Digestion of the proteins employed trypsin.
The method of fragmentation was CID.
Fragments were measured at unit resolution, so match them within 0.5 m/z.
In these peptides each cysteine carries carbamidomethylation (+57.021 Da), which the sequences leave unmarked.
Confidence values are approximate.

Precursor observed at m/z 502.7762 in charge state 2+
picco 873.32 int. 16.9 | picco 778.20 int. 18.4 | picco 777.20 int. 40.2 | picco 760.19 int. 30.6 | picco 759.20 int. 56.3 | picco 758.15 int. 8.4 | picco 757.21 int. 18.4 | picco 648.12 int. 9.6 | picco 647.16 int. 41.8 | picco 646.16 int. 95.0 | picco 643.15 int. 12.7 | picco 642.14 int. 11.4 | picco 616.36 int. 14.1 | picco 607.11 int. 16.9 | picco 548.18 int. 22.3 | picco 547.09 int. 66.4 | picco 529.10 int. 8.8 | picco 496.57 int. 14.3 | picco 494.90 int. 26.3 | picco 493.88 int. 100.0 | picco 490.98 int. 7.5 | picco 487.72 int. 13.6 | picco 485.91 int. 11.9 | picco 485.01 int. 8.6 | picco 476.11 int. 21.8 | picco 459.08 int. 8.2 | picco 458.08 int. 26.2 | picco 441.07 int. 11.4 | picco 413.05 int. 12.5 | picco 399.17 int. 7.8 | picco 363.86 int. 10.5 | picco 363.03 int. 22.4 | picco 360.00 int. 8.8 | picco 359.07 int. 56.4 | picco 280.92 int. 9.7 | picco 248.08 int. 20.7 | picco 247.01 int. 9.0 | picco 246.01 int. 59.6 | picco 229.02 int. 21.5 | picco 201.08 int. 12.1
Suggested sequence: MNIVAIDTK, 99%
Formula: C43H77N11O14S
Measured neutral mass: 1003.538 Da
Residues whose order the peaks leave open: T8-K9
Ion assignments: 246.01 -> b2; 248.08 -> y2; 359.07 -> b3; 360.00 -> b3 iso1; 363.03 -> y3; 441.07 -> b4-17; 458.08 -> b4; 476.11 -> y4; 493.88 -> precursor-18(2+); 529.10 -> b5; 547.09 -> y5; 548.18 -> y5 iso1; 642.14 -> b6; 646.16 -> y6; 647.16 -> y6 iso1; 757.21 -> b7; 758.15 -> b7 iso1; 759.20 -> y7; 760.19 -> y7 iso1; 873.32 -> y8